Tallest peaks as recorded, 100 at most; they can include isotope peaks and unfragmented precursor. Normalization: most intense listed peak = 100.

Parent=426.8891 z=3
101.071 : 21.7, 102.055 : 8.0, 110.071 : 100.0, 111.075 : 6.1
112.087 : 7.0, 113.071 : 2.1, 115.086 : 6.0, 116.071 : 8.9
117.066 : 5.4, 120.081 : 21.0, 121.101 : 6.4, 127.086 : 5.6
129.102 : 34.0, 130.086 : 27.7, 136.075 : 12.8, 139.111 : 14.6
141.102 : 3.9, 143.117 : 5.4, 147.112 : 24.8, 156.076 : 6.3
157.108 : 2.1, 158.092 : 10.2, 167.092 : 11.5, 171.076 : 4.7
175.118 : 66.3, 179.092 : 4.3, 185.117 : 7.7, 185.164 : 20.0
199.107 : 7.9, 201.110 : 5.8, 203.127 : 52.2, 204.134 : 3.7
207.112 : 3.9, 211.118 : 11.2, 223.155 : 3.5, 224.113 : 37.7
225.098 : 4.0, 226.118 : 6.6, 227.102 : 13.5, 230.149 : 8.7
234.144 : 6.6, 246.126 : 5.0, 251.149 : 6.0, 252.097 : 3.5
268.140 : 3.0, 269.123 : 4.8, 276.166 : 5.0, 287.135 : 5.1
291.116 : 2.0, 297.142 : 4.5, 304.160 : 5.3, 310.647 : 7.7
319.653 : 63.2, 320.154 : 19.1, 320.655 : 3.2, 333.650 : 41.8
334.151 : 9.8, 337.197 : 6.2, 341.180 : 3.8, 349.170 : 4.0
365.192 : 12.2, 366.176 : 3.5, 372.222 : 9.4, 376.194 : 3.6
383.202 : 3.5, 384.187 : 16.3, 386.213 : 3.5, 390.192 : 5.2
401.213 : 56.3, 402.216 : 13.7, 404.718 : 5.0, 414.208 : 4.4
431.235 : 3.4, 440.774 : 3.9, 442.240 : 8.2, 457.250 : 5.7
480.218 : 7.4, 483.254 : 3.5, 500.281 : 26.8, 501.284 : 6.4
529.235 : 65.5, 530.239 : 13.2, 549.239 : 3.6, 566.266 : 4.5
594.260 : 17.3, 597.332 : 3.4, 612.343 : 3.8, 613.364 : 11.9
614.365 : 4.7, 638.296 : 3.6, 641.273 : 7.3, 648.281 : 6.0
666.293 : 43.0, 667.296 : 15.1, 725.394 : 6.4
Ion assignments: 175.118 [y1 +R] | 304.160 [y2 +E] | 401.213 [y3 +P] | 201.110 [y3²⁺] | 500.281 [y4 +V] | 613.364 [y5 +L] | 414.208 [b3 +[Carbamidomethyl]-ARE] | 529.235 [b4 +D] | 666.293 [b5 +H] | 333.650 [b5²⁺] | 390.192 [b6²⁺ +L] | 157.108 [y1-H2O] | 158.092 [y1-NH3] | 287.135 [y2-NH3] | 383.202 [y3-H2O] | 384.187 [y3-NH3] | 483.254 [y4-NH3] | 268.140 [b2-NH3] | 648.281 [b5-H2O] | 101.071 [a1] | 386.213 [a3] | 638.296 [a5] | 199.107 [PE-CO internal] | 223.155 [HL-CO internal] | 227.102 [PE internal] | 251.149 [HL internal] | 366.176 [DHL internal] | 102.055 [Imm-E] | 110.071 [Imm-H] | 112.087 [Imm-R-NH3] | 111.075 [Imm-H+i] | 334.151 [b5²⁺+i] | 402.216 [y3+i] | 501.284 [y4+i] | 530.239 [b4+i] | 614.365 [y5+i] | 667.296 [b5+i]
Interpretation: [Carbamidomethyl]-AREDHLVPER 60%; alternatively ARE[Carbamidomethyl]DHLVPER 10%
The fragments leave the site open.

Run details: The biological source of the sample is Rattus norvegicus. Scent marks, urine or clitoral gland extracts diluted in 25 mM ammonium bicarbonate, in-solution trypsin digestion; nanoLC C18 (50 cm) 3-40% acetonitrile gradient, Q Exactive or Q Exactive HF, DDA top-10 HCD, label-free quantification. Sample details: method: nanoLC-MS/MS, data-dependent acquisition, label-free. The digesting enzyme was trypsin.